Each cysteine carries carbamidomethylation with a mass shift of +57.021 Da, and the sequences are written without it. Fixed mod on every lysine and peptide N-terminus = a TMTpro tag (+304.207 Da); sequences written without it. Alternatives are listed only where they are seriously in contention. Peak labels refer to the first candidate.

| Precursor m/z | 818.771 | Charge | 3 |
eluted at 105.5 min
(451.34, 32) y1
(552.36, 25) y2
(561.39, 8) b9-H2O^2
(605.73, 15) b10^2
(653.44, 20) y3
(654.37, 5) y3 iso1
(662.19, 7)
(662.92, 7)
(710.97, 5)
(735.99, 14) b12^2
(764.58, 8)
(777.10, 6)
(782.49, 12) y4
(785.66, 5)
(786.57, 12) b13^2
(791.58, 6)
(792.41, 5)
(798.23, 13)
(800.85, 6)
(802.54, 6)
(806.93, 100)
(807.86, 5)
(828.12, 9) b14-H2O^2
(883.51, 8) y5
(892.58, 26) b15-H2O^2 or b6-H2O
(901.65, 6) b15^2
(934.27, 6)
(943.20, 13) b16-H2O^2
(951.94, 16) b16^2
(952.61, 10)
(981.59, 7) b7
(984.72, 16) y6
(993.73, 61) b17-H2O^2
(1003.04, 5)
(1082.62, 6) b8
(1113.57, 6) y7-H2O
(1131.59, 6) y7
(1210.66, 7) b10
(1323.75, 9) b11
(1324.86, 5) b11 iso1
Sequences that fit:
1. ATQFTGATGAIM[Oxidation]TTETTK | very high
PTMs: oxidation on M12; Molecular formula: C93[13C]14H178N22[15N]4O36S; Calculated mass: 2453.2969 Da; Bonds covered: 10 of 17; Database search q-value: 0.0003; Protein: Desmoglein-2 (DSG2, Q14126); Protein positions: 729-746; Taxon: Homo sapiens; Measured neutral mass: 2453.291 Da

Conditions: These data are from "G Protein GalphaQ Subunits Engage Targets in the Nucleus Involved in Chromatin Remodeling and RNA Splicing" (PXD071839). The sample under study is from Homo sapiens. Experimental condition: strain: HEK293A; material: cells; extract: streptavidin pulldown of biotinylated proteins; multiplexed conditions: Galphaq(Q209L)-TurboID, Galphaq(wild type)-TurboID, TurboID-CaaX control. Digestion of the proteins employed trypsin. For these measurements the instrument was Orbitrap Fusion and fragmentation was done by CID. The fragment scans are low resolution (about ±0.5 m/z).